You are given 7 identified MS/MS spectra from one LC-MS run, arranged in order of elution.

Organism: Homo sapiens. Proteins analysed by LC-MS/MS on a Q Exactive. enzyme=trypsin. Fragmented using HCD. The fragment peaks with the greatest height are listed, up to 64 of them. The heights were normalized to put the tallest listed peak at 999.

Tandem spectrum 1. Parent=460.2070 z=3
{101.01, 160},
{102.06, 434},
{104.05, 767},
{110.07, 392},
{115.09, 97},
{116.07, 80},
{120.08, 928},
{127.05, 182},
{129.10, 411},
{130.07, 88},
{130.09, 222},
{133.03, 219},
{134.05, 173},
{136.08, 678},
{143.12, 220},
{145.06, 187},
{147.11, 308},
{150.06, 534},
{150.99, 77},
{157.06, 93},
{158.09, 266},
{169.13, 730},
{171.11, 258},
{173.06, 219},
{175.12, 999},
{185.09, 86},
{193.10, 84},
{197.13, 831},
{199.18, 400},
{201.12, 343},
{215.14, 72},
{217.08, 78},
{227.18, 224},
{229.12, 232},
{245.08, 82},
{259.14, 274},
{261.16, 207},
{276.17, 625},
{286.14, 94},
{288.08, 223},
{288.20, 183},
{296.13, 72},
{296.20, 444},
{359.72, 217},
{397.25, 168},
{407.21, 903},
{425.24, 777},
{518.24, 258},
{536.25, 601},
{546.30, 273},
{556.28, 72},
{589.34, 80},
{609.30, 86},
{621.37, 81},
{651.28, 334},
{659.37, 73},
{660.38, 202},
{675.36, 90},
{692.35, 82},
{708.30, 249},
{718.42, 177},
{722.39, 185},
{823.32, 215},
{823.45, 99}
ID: PVVEMDGDEMTR
P(correct): 0.99
Molecular formula: C55H91N15O22S2
Matched intensity: 56%
Peak labels:
{101.01, 160} unassigned,
{102.06, 434} immonium E,
{104.05, 767} immonium M,
{110.07, 392} unassigned,
{115.09, 97} unassigned,
{116.07, 80} unassigned,
{120.08, 928} unassigned,
{127.05, 182} unassigned,
{129.10, 411} unassigned,
{130.07, 88} unassigned,
{130.09, 222} unassigned,
{133.03, 219} unassigned,
{134.05, 173} unassigned,
{136.08, 678} unassigned,
{143.12, 220} unassigned,
{145.06, 187} int(DG-CO),
{147.11, 308} unassigned,
{150.06, 534} unassigned,
{150.99, 77} unassigned,
{157.06, 93} unassigned,
{158.09, 266} y1-NH3,
{169.13, 730} a2,
{171.11, 258} unassigned,
{173.06, 219} int(DG),
{175.12, 999} y1,
{185.09, 86} unassigned,
{193.10, 84} unassigned,
{197.13, 831} b2,
{199.18, 400} unassigned,
{201.12, 343} int(VE-CO),
{215.14, 72} unassigned,
{217.08, 78} int(DE-CO),
{227.18, 224} unassigned,
{229.12, 232} int(VE),
{245.08, 82} int(DE),
{259.14, 274} y2-NH3,
{261.16, 207} unassigned,
{276.17, 625} y2,
{286.14, 94} unassigned,
{288.08, 223} int(DGD),
{288.20, 183} unassigned,
{296.13, 72} unassigned,
{296.20, 444} b3,
{359.72, 217} unassigned,
{397.25, 168} a4,
{407.21, 903} y3,
{425.24, 777} b4,
{518.24, 258} y4-H2O,
{536.25, 601} y4,
{546.30, 273} unassigned,
{556.28, 72} b5,
{589.34, 80} unassigned,
{609.30, 86} unassigned,
{621.37, 81} unassigned,
{651.28, 334} y5,
{659.37, 73} unassigned,
{660.38, 202} unassigned,
{675.36, 90} unassigned,
{692.35, 82} unassigned,
{708.30, 249} y6,
{718.42, 177} unassigned,
{722.39, 185} unassigned,
{823.32, 215} y7,
{823.45, 99} unassigned

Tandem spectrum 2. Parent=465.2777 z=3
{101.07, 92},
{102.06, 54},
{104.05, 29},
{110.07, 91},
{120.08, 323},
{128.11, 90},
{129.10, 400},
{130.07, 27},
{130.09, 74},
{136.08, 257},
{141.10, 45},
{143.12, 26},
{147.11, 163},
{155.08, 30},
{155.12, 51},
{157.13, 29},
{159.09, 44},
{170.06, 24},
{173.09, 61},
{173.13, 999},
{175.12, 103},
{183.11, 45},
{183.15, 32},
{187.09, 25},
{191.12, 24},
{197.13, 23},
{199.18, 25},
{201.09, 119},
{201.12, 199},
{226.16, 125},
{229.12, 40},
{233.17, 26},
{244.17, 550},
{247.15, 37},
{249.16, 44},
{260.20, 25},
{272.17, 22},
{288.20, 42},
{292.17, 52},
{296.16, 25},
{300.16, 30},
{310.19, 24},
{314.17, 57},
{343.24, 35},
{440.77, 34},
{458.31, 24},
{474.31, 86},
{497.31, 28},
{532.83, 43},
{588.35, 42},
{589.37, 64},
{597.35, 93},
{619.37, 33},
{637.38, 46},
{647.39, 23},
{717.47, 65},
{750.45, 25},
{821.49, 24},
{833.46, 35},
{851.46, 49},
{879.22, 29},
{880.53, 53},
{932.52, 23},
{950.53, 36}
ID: TVEALYKFVVPK
P(correct): 0.99
Molecular formula: C68H108N14O17
Matched intensity: 76%
Peak labels:
{101.07, 92} unassigned,
{102.06, 54} immonium E,
{104.05, 29} unassigned,
{110.07, 91} unassigned,
{120.08, 323} immonium F,
{128.11, 90} unassigned,
{129.10, 400} y1-H2O,
{130.07, 27} unassigned,
{130.09, 74} y1-NH3,
{136.08, 257} immonium Y,
{141.10, 45} unassigned,
{143.12, 26} unassigned,
{147.11, 163} y1,
{155.08, 30} unassigned,
{155.12, 51} unassigned,
{157.13, 29} unassigned,
{159.09, 44} unassigned,
{170.06, 24} unassigned,
{173.09, 61} int(EA-CO),
{173.13, 999} a2,
{175.12, 103} unassigned,
{183.11, 45} b2-H2O,
{183.15, 32} unassigned,
{187.09, 25} unassigned,
{191.12, 24} unassigned,
{197.13, 23} int(VP),
{199.18, 25} unassigned,
{201.09, 119} int(EA),
{201.12, 199} b2,
{226.16, 125} y2-H2O,
{229.12, 40} int(VE),
{233.17, 26} unassigned,
{244.17, 550} y2,
{247.15, 37} int(FV),
{249.16, 44} unassigned,
{260.20, 25} unassigned,
{272.17, 22} unassigned,
{288.20, 42} unassigned,
{292.17, 52} int(YK),
{296.16, 25} int(EAL-H2O),
{300.16, 30} int(VEA),
{310.19, 24} unassigned,
{314.17, 57} int(EAL),
{343.24, 35} y3,
{440.77, 34} y7++,
{458.31, 24} unassigned,
{474.31, 86} int(KFVV),
{497.31, 28} y8++,
{532.83, 43} y9++,
{588.35, 42} y10-H2O++,
{589.37, 64} y5,
{597.35, 93} y10++,
{619.37, 33} unassigned,
{637.38, 46} unassigned,
{647.39, 23} unassigned,
{717.47, 65} y6,
{750.45, 25} unassigned,
{821.49, 24} unassigned,
{833.46, 35} unassigned,
{851.46, 49} unassigned,
{879.22, 29} unassigned,
{880.53, 53} y7,
{932.52, 23} unassigned,
{950.53, 36} unassigned

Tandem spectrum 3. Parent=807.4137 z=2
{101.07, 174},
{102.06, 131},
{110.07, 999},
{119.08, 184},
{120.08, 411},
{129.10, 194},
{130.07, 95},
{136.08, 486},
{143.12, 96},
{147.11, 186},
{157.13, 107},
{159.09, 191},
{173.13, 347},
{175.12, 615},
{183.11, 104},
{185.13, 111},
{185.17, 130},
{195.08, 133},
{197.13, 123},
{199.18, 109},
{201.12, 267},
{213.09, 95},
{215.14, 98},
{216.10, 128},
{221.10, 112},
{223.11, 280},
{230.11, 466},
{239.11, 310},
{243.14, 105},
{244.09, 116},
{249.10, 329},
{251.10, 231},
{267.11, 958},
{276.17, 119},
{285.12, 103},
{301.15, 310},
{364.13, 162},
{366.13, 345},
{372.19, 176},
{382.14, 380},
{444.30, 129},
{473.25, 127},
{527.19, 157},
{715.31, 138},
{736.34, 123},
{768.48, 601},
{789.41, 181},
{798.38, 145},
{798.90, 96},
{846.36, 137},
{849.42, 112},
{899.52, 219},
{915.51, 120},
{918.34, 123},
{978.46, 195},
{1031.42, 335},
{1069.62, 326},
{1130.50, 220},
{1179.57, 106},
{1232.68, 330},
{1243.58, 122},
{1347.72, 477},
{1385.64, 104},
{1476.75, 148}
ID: HEN[Deamidated]YGLMPLNGVLR
P(correct): 0.99
Molecular formula: C71H112N20O21S
Matched intensity: 47%
Peak labels:
{101.07, 174} unassigned,
{102.06, 131} immonium E,
{110.07, 999} immonium H,
{119.08, 184} unassigned,
{120.08, 411} unassigned,
{129.10, 194} unassigned,
{130.07, 95} unassigned,
{136.08, 486} immonium Y,
{143.12, 96} unassigned,
{147.11, 186} unassigned,
{157.13, 107} unassigned,
{159.09, 191} unassigned,
{173.13, 347} unassigned,
{175.12, 615} y1,
{183.11, 104} unassigned,
{185.13, 111} unassigned,
{185.17, 130} unassigned,
{195.08, 133} unassigned,
{197.13, 123} unassigned,
{199.18, 109} unassigned,
{201.12, 267} unassigned,
{213.09, 95} unassigned,
{215.14, 98} unassigned,
{216.10, 128} unassigned,
{221.10, 112} unassigned,
{223.11, 280} unassigned,
{230.11, 466} unassigned,
{239.11, 310} a2,
{243.14, 105} unassigned,
{244.09, 116} unassigned,
{249.10, 329} b2-H2O,
{251.10, 231} unassigned,
{267.11, 958} b2,
{276.17, 119} unassigned,
{285.12, 103} unassigned,
{301.15, 310} unassigned,
{364.13, 162} b3-H2O,
{366.13, 345} unassigned,
{372.19, 176} unassigned,
{382.14, 380} b3,
{444.30, 129} y4,
{473.25, 127} unassigned,
{527.19, 157} b4-H2O,
{715.31, 138} b6,
{736.34, 123} unassigned,
{768.48, 601} y7,
{789.41, 181} unassigned,
{798.38, 145} unassigned,
{798.90, 96} prec-NH3++,
{846.36, 137} b7,
{849.42, 112} unassigned,
{899.52, 219} y8,
{915.51, 120} unassigned,
{918.34, 123} unassigned,
{978.46, 195} unassigned,
{1031.42, 335} unassigned,
{1069.62, 326} y10,
{1130.50, 220} unassigned,
{1179.57, 106} unassigned,
{1232.68, 330} y11,
{1243.58, 122} unassigned,
{1347.72, 477} y12,
{1385.64, 104} unassigned,
{1476.75, 148} unassigned

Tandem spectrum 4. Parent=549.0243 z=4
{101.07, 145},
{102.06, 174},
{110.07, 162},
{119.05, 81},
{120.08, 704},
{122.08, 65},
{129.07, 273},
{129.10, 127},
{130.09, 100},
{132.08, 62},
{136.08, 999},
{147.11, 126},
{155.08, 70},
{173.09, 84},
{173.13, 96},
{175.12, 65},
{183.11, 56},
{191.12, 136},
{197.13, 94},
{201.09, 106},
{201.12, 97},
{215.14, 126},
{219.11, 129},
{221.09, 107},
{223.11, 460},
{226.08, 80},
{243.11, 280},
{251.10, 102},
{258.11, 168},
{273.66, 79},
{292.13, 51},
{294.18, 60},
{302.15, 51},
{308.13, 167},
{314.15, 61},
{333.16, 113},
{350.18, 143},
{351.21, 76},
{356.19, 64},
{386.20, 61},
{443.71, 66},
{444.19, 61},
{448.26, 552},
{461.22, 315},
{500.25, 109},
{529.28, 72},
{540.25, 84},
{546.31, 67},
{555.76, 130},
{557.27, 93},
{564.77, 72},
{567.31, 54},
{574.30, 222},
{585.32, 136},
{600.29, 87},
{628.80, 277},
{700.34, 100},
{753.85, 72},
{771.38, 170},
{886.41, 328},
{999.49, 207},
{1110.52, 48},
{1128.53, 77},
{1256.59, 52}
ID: FANQILSYGAELDADHPGFK
P(correct): 0.99
Molecular formula: C100H145N25O31
Matched intensity: 90%
Peak labels:
{101.07, 145} immonium Q,
{102.06, 174} immonium E,
{110.07, 162} immonium H,
{119.05, 81} unassigned,
{120.08, 704} immonium F,
{122.08, 65} unassigned,
{129.07, 273} int(GA),
{129.10, 127} y1-H2O,
{130.09, 100} y1-NH3,
{132.08, 62} unassigned,
{136.08, 999} immonium Y,
{147.11, 126} y1,
{155.08, 70} int(PG),
{173.09, 84} int(AE-CO),
{173.13, 96} int(LS-CO),
{175.12, 65} unassigned,
{183.11, 56} int(LS-H2O),
{191.12, 136} a2,
{197.13, 94} unassigned,
{201.09, 106} int(AE),
{201.12, 97} int(LS),
{215.14, 126} unassigned,
{219.11, 129} b2,
{221.09, 107} int(YG),
{223.11, 460} int(SY-CO),
{226.08, 80} unassigned,
{243.11, 280} int(NQ),
{251.10, 102} int(SY),
{258.11, 168} int(GAE),
{273.66, 79} unassigned,
{292.13, 51} int(YGA),
{294.18, 60} y2,
{302.15, 51} int(PGF),
{308.13, 167} int(SYG),
{314.15, 61} int(ANQ),
{333.16, 113} b3,
{350.18, 143} unassigned,
{351.21, 76} y3,
{356.19, 64} int(NQI),
{386.20, 61} y7++,
{443.71, 66} y8++,
{444.19, 61} b4-NH3,
{448.26, 552} y4,
{461.22, 315} b4,
{500.25, 109} y9++,
{529.28, 72} unassigned,
{540.25, 84} unassigned,
{546.31, 67} a5,
{555.76, 130} y10-H2O++,
{557.27, 93} b5-NH3,
{564.77, 72} y10++,
{567.31, 54} unassigned,
{574.30, 222} b5,
{585.32, 136} y5,
{600.29, 87} y11++,
{628.80, 277} y12++,
{700.34, 100} y6,
{753.85, 72} y14++,
{771.38, 170} y7,
{886.41, 328} y8,
{999.49, 207} y9,
{1110.52, 48} y10-H2O,
{1128.53, 77} y10,
{1256.59, 52} y12

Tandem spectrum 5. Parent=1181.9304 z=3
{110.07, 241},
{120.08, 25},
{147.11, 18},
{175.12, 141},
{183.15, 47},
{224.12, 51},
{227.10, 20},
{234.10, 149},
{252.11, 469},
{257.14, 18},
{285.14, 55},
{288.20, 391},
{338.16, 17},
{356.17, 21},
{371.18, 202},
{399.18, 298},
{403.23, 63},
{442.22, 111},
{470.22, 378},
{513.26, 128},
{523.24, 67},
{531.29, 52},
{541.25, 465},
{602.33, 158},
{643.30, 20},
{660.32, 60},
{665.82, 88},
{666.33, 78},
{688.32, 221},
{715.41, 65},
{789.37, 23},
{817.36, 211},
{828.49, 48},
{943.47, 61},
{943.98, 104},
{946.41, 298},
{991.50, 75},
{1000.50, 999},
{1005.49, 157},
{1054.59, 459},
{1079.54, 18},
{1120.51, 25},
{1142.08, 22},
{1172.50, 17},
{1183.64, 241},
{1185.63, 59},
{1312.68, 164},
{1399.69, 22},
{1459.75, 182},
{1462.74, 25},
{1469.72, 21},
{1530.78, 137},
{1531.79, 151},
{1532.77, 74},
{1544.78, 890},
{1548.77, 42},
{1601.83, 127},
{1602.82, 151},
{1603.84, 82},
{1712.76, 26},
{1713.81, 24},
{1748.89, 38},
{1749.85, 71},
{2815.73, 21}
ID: [Carbamyl]-YPKLISYSYMVRGGHFAAFEEPELLAQDIR
P(correct): 0.90
Molecular formula: C163H243N41O46S
Matched intensity: 51%
Peak labels:
{110.07, 241} immonium H,
{120.08, 25} immonium F,
{147.11, 18} unassigned,
{175.12, 141} y1,
{183.15, 47} unassigned,
{224.12, 51} unassigned,
{227.10, 20} int(EP),
{234.10, 149} unassigned,
{252.11, 469} int(GGH),
{257.14, 18} y4-H2O++,
{285.14, 55} int(HF),
{288.20, 391} y2,
{338.16, 17} unassigned,
{356.17, 21} int(HFA),
{371.18, 202} unassigned,
{399.18, 298} int(GGHF),
{403.23, 63} y3,
{442.22, 111} unassigned,
{470.22, 378} unassigned,
{513.26, 128} unassigned,
{523.24, 67} unassigned,
{531.29, 52} y4,
{541.25, 465} unassigned,
{602.33, 158} y5,
{643.30, 20} unassigned,
{660.32, 60} unassigned,
{665.82, 88} unassigned,
{666.33, 78} unassigned,
{688.32, 221} unassigned,
{715.41, 65} y6,
{789.37, 23} unassigned,
{817.36, 211} unassigned,
{828.49, 48} y7,
{943.47, 61} unassigned,
{943.98, 104} unassigned,
{946.41, 298} unassigned,
{991.50, 75} y18-H2O++,
{1000.50, 999} y18++,
{1005.49, 157} unassigned,
{1054.59, 459} y9,
{1079.54, 18} unassigned,
{1120.51, 25} unassigned,
{1142.08, 22} unassigned,
{1172.50, 17} unassigned,
{1183.64, 241} y10,
{1185.63, 59} unassigned,
{1312.68, 164} y11,
{1399.69, 22} unassigned,
{1459.75, 182} y12,
{1462.74, 25} b25-H2O++,
{1469.72, 21} unassigned,
{1530.78, 137} y13,
{1531.79, 151} y13 M+1,
{1532.77, 74} unassigned,
{1544.78, 890} unassigned,
{1548.77, 42} unassigned,
{1601.83, 127} b13,
{1602.82, 151} unassigned,
{1603.84, 82} unassigned,
{1712.76, 26} unassigned,
{1713.81, 24} unassigned,
{1748.89, 38} y15,
{1749.85, 71} unassigned,
{2815.73, 21} unassigned

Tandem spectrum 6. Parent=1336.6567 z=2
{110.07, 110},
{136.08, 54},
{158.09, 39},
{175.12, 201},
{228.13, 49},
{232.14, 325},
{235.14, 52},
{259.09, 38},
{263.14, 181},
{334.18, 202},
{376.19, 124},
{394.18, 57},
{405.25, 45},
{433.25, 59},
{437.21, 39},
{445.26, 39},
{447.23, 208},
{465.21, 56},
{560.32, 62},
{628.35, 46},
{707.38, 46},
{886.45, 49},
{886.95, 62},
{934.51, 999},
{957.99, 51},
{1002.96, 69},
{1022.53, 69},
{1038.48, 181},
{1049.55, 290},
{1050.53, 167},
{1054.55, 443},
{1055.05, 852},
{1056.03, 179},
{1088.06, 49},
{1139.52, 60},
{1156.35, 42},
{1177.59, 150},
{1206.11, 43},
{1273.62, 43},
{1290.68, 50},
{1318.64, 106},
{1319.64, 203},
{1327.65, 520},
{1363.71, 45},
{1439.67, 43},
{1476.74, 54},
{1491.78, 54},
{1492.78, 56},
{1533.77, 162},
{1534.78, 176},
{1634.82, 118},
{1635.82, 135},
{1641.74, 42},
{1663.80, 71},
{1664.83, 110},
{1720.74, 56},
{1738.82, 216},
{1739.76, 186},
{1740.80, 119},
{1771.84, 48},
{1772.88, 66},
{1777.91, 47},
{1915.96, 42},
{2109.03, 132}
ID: ELEEETGLHTGWIQN[Deamidated]GGLFIASNR
P(correct): 0.99
Molecular formula: C117H178N32O40
Matched intensity: 47%
Peak labels:
{110.07, 110} immonium H,
{136.08, 54} unassigned,
{158.09, 39} y1-NH3,
{175.12, 201} y1,
{228.13, 49} int(GGL),
{232.14, 325} unassigned,
{235.14, 52} unassigned,
{259.09, 38} int(EE),
{263.14, 181} unassigned,
{334.18, 202} unassigned,
{376.19, 124} y3,
{394.18, 57} unassigned,
{405.25, 45} unassigned,
{433.25, 59} unassigned,
{437.21, 39} unassigned,
{445.26, 39} unassigned,
{447.23, 208} y4,
{465.21, 56} unassigned,
{560.32, 62} y5,
{628.35, 46} unassigned,
{707.38, 46} y6,
{886.45, 49} y16++,
{886.95, 62} y16++ M+1,
{934.51, 999} y9,
{957.99, 51} unassigned,
{1002.96, 69} unassigned,
{1022.53, 69} unassigned,
{1038.48, 181} b9,
{1049.55, 290} y10,
{1050.53, 167} unassigned,
{1054.55, 443} unassigned,
{1055.05, 852} unassigned,
{1056.03, 179} unassigned,
{1088.06, 49} unassigned,
{1139.52, 60} b10,
{1156.35, 42} unassigned,
{1177.59, 150} y11,
{1206.11, 43} unassigned,
{1273.62, 43} unassigned,
{1290.68, 50} y12,
{1318.64, 106} unassigned,
{1319.64, 203} unassigned,
{1327.65, 520} prec-H2O++,
{1363.71, 45} unassigned,
{1439.67, 43} unassigned,
{1476.74, 54} y13,
{1491.78, 54} unassigned,
{1492.78, 56} unassigned,
{1533.77, 162} y14,
{1534.78, 176} y14 M+1,
{1634.82, 118} y15,
{1635.82, 135} y15 M+1,
{1641.74, 42} unassigned,
{1663.80, 71} unassigned,
{1664.83, 110} unassigned,
{1720.74, 56} unassigned,
{1738.82, 216} b15,
{1739.76, 186} unassigned,
{1740.80, 119} unassigned,
{1771.84, 48} unassigned,
{1772.88, 66} unassigned,
{1777.91, 47} unassigned,
{1915.96, 42} unassigned,
{2109.03, 132} unassigned

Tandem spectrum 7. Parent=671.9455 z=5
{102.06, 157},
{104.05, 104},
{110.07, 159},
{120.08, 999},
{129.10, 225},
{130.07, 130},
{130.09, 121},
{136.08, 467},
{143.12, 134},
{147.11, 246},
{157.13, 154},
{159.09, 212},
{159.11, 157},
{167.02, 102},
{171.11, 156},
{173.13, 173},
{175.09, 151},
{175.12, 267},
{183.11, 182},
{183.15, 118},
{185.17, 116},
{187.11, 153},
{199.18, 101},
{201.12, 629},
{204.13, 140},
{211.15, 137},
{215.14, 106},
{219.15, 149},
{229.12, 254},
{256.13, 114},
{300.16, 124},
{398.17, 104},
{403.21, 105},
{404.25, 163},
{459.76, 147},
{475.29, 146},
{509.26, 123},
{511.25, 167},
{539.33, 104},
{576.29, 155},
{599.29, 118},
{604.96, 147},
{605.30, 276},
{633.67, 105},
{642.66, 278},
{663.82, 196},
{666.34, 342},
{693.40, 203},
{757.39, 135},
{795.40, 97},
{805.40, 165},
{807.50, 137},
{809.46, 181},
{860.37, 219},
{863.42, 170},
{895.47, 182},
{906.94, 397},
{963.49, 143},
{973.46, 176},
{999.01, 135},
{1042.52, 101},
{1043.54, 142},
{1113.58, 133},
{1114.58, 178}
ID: PDGQISFDLLSSVALSGTNHEHDQPAHLTLR
P(correct): 0.90
Molecular formula: C145H227N43O49
Matched intensity: 41%
Peak labels:
{102.06, 157} immonium E,
{104.05, 104} unassigned,
{110.07, 159} immonium H,
{120.08, 999} immonium F,
{129.10, 225} unassigned,
{130.07, 130} unassigned,
{130.09, 121} unassigned,
{136.08, 467} unassigned,
{143.12, 134} unassigned,
{147.11, 246} unassigned,
{157.13, 154} unassigned,
{159.09, 212} unassigned,
{159.11, 157} unassigned,
{167.02, 102} unassigned,
{171.11, 156} unassigned,
{173.13, 173} unassigned,
{175.09, 151} unassigned,
{175.12, 267} y1,
{183.11, 182} unassigned,
{183.15, 118} unassigned,
{185.17, 116} unassigned,
{187.11, 153} unassigned,
{199.18, 101} unassigned,
{201.12, 629} unassigned,
{204.13, 140} unassigned,
{211.15, 137} unassigned,
{215.14, 106} unassigned,
{219.15, 149} unassigned,
{229.12, 254} unassigned,
{256.13, 114} unassigned,
{300.16, 124} unassigned,
{398.17, 104} b4,
{403.21, 105} unassigned,
{404.25, 163} y7++,
{459.76, 147} y8-NH3++,
{475.29, 146} unassigned,
{509.26, 123} unassigned,
{511.25, 167} b5,
{539.33, 104} unassigned,
{576.29, 155} unassigned,
{599.29, 118} unassigned,
{604.96, 147} y16+++,
{605.30, 276} y16+++ M+1,
{633.67, 105} unassigned,
{642.66, 278} y17+++,
{663.82, 196} unassigned,
{666.34, 342} y18+++,
{693.40, 203} y6-NH3,
{757.39, 135} y21+++,
{795.40, 97} unassigned,
{805.40, 165} unassigned,
{807.50, 137} y7,
{809.46, 181} unassigned,
{860.37, 219} b8,
{863.42, 170} y15++,
{895.47, 182} unassigned,
{906.94, 397} y16++,
{963.49, 143} y17++,
{973.46, 176} b9,
{999.01, 135} y18++,
{1042.52, 101} unassigned,
{1043.54, 142} unassigned,
{1113.58, 133} unassigned,
{1114.58, 178} unassigned